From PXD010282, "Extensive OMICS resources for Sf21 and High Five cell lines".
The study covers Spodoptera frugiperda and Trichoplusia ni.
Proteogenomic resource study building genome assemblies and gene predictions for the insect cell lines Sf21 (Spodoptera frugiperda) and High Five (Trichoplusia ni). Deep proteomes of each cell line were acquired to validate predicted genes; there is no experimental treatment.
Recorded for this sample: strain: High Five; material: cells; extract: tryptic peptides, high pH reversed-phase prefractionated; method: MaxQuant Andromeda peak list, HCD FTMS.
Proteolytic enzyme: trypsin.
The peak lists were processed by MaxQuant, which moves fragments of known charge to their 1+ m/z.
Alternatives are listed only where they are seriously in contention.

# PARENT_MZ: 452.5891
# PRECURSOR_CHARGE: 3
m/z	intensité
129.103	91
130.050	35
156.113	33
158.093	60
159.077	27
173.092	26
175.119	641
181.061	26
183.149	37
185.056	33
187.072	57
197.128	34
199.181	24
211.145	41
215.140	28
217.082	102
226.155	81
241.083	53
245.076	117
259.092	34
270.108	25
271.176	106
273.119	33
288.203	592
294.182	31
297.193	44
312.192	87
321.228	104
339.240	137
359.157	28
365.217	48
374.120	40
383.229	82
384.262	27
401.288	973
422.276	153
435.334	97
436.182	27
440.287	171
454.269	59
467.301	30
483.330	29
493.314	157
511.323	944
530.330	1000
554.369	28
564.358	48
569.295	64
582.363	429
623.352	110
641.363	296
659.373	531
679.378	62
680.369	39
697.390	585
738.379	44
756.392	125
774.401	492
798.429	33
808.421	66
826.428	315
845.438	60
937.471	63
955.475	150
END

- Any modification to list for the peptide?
  Nope.

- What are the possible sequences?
  KPLTAADEELLR (prob. 0.99)

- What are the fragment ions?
  175.119 [y1] | 288.203 [y2] | 401.288 [y3] | 530.330 [y4] | 659.373 [y5] | 774.401 [y6] | 845.438 [y7] | 226.155 [b2] | 339.240 [b3] | 440.287 [b4] | 511.323 [b5] | 582.363 [b6] | 697.390 [b7] | 826.428 [b8] | 955.475 [b9] | 158.093 [y1-NH3] | 271.176 [y2-NH3] | 384.262 [y3-NH3] | 641.363 [y5-H2O] | 756.392 [y6-H2O] | 321.228 [b3-H2O] | 422.276 [b4-H2O] | 493.314 [b5-H2O] | 679.378 [b7-H2O] | 680.369 [b7-NH3] | 808.421 [b8-H2O] | 937.471 [b9-H2O] | 483.330 [a5] | 554.369 [a6] | 159.077 [internal AD-CO] | 173.092 [internal TA] | 183.149 [internal PL-CO] | 187.072 [internal AD] | 197.128 [internal LT-H2O] | 211.145 [internal PL] | 215.140 [internal LT] | 217.082 [internal DE-CO] | 241.083 [internal EE-H2O] | 245.076 [internal DE] | 259.092 [internal EE] | 294.182 [internal PLT-H2O] | 312.192 [internal PLT] | 359.157 [internal TAAD] | 374.120 [internal DEE] | 383.229 [internal PLTA] | 454.269 [internal PLTAA] | 569.295 [internal PLTAAD]

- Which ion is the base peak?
  For m/z 530.330, the assignment is y4: the last 4 residues (ELLR), charge 1+.